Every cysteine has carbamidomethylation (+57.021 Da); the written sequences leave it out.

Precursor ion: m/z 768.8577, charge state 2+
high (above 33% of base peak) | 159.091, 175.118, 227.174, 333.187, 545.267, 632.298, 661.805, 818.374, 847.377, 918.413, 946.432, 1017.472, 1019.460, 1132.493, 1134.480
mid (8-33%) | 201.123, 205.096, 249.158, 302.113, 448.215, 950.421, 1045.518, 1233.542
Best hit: FGVTDAQWSPDGTR (high, 99%)
Chemical formula: C67H97N19O23; Theoretical neutral mass: 1535.7005 Da; Intensity explained: 67%; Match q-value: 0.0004; Observed mass: 1535.701 Da; Order not shown by the fragments: F1-G2, G12-T13
Fragment ions: 159.09 (imm W); 545.27 (y5); 333.19 (y3); 175.12 (y1); 818.37 (y7); 632.30 (y6); 1132.49 (y10); 946.43 (y8); 1017.47 (y9); 1233.54 (y11); 448.22 (y4); 201.12 (internal VT); 205.10 (b2)

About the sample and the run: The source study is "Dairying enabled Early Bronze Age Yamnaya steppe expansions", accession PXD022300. Conditions of this sample: organism: Homo sapiens; material: dental calculus (ancient). The peptides result from digestion with trypsin. The mass spectrometer was Q Exactive HF.